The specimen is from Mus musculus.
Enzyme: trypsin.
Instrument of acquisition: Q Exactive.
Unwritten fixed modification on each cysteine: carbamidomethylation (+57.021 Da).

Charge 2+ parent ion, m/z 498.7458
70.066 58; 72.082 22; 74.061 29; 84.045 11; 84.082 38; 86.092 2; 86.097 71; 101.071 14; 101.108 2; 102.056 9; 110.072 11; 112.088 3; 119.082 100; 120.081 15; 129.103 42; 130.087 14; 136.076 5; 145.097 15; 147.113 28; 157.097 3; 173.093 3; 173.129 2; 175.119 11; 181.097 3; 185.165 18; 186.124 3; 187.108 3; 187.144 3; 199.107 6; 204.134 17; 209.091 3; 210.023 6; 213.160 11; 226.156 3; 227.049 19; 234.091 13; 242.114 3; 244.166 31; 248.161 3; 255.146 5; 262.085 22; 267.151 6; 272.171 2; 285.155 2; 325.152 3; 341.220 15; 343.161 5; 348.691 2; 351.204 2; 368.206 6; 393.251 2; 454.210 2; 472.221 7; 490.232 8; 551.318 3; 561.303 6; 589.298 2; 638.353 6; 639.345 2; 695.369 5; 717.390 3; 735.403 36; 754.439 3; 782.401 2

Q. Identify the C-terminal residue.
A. It is lysine (K).

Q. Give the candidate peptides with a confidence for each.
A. TCPSGTFVK - 99%

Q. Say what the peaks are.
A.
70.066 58 imm. P; 72.082 22 imm. V; 74.061 29 a1; 84.045 11 unassigned; 84.082 38 imm. K-NH3; 86.092 2 unassigned; 86.097 71 unassigned; 101.071 14 unassigned; 101.108 2 imm. K; 102.056 9 unassigned; 110.072 11 unassigned; 112.088 3 unassigned; 119.082 100 unassigned; 120.081 15 imm. F; 129.103 42 y1-H2O; 130.087 14 y1-NH3; 136.076 5 unassigned; 145.097 15 unassigned; 147.113 28 y1; 157.097 3 unassigned; 173.093 3 unassigned; 173.129 2 unassigned; 175.119 11 unassigned; 181.097 3 unassigned; 185.165 18 unassigned; 186.124 3 unassigned; 187.108 3 unassigned; 187.144 3 unassigned; 199.107 6 unassigned; 204.134 17 unassigned; 209.091 3 unassigned; 210.023 6 unassigned; 213.160 11 unassigned; 226.156 3 unassigned; 227.049 19 unassigned; 234.091 13 a2; 242.114 3 int(PSG); 244.166 31 unassigned; 248.161 3 unassigned; 255.146 5 unassigned; 262.085 22 b2; 267.151 6 unassigned; 272.171 2 unassigned; 285.155 2 unassigned; 325.152 3 unassigned; 341.220 15 unassigned; 343.161 5 int(PSGT); 348.691 2 unassigned; 351.204 2 unassigned; 368.206 6 y7 2+; 393.251 2 y3; 454.210 2 unassigned; 472.221 7 unassigned; 490.232 8 parent-NH3 2+; 551.318 3 y5; 561.303 6 unassigned; 589.298 2 int(PSGTFV); 638.353 6 y6; 639.345 2 unassigned; 695.369 5 unassigned; 717.390 3 y7-H2O; 735.403 36 y7; 754.439 3 unassigned; 782.401 2 unassigned